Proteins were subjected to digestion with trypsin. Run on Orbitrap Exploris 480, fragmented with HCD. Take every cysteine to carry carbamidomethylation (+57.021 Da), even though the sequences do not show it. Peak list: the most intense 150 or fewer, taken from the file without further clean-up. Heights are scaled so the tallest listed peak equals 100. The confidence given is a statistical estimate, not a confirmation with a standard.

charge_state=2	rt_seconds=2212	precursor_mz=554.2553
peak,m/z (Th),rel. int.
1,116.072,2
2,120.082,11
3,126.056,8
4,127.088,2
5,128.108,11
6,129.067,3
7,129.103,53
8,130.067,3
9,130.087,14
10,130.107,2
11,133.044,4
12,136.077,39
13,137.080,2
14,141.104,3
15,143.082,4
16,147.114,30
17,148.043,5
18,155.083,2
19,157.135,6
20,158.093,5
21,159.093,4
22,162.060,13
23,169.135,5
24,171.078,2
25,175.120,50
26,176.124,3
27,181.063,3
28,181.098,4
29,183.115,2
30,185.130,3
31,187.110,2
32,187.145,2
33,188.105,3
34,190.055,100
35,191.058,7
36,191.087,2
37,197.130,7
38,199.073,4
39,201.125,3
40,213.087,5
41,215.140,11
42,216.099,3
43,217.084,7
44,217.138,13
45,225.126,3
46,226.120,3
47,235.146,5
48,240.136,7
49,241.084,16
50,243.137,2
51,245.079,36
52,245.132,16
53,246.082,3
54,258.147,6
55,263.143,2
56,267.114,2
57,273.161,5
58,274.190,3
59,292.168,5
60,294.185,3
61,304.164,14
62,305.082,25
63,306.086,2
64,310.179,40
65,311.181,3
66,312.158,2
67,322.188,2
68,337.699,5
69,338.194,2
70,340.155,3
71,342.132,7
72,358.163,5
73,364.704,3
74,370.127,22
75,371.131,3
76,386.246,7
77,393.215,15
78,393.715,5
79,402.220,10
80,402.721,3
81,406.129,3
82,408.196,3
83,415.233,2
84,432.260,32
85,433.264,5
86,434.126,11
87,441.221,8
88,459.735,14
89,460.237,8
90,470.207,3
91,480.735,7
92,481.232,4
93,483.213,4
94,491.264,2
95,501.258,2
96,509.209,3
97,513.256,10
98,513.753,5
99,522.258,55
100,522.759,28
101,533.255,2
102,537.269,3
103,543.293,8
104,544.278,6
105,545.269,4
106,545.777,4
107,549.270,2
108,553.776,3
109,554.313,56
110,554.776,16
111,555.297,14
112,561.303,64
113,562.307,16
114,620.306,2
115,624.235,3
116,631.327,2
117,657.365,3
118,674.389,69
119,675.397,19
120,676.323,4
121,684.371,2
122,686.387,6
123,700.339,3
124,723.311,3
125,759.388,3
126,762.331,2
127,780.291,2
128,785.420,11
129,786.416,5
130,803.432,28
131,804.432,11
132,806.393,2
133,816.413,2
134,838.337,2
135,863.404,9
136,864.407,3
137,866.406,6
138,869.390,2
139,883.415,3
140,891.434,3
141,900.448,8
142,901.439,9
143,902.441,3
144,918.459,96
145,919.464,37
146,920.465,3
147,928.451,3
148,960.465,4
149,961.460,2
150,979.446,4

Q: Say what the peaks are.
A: y1-NH3 (158.093) | a1 (162.060) | y1 (175.120) | y1 M+1 (176.124) | b1 (190.055) | b1 M+1 (191.058) | internal EI-CO (215.140) | internal DE-CO (217.084) | internal EI-H2O (225.126) | internal EK-H2O (240.136) | b2-CH4SO (241.084) | internal EI (243.137) | internal DE (245.079) | internal DE M+1 (246.082) | internal EK (258.147) | y2 (304.164) | b2 (305.082) | b2 M+1 (306.086) | y5^2+ (337.699) | internal DEI-H2O (340.155) | internal DEI (358.163) | b3-CH4SO (370.127) | b3-CH4SO M+1 (371.131) | y6-H2O^2+ (393.215) | y6-H2O^2+ M+1 (393.715) | y6^2+ (402.220) | y6^2+ M+1 (402.721) | a3 (406.129) | y3-NH3 (415.233) | y3 (432.260) | y3 M+1 (433.264) | b3 (434.126) | y7^2+ (459.735) | y7^2+ M+1 (460.237) | b4-CH4SO (483.213) | p-CH4SO^2+ (522.258) | p-CH4SO^2+ M+1 (522.759) | y4-H2O (543.293) | y4-NH3 (544.278) | y4 (561.303) | y4 M+1 (562.307) | y5-NH3 (657.365) | y5 (674.389) | y5 M+1 (675.397) | y6-H2O (785.420) | y6 (803.432) | y6 M+1 (804.432) | b7-CH4SO (869.390) | y7-H2O (900.448) | y7-NH3 (901.439) | y7-NH3 M+1 (902.441) | y7 (918.459) | y7 M+1 (919.464) | y7 M+2 (920.465)

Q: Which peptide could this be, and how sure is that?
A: (+42.01)-M(+15.99)DEIEKER - confident

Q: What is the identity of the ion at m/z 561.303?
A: The peak at m/z 561.303 is the ion y4, which here means the last 4 residues (EKER), charge 1+.

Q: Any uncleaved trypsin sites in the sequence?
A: 1, after K6.

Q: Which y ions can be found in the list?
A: y1, y2, y3, y4, y5, y6 and y7.